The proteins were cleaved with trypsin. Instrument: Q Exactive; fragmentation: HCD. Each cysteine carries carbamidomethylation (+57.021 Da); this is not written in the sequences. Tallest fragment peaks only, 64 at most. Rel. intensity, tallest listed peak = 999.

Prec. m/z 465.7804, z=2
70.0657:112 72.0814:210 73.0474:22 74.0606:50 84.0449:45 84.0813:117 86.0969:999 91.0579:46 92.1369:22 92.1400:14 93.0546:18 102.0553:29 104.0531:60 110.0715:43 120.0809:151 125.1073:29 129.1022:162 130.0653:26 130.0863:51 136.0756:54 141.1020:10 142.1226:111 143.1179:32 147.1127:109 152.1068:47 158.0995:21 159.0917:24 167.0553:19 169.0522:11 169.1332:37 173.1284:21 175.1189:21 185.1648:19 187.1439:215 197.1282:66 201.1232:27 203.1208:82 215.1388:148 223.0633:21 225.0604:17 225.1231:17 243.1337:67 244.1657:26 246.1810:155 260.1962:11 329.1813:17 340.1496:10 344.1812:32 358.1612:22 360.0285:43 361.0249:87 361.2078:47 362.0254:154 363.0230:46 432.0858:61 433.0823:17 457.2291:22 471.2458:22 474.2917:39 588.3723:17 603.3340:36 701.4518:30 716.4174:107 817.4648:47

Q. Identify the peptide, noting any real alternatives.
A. LTLEIDVK 99%

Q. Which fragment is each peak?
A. {"y(1)": 147.1127, "y(2)": 246.1810, "y(3)": 361.2078, "y(4)": 474.2917, "y(5)": 603.3340, "y(6)": 716.4174, "y(7)": 817.4648, "b(2)": 215.1388, "y(1)-H2O": 129.1022, "y(1)-NH3": 130.0863, "y(3)-NH3": 344.1812, "b(2)-H2O": 197.1282, "a(2)": 187.1439, "internal LE-H2O": 225.1231, "internal LE": 243.1337, "internal EID-H2O": 340.1496, "internal EID": 358.1612, "internal EIDV": 457.2291, "internal LEID": 471.2458, "V immonium": 72.0814, "T immonium": 74.0606, "E-H2O immonium": 84.0449, "K-NH3 immonium": 84.0813, "L/I immonium": 86.0969, "E immonium": 102.0553}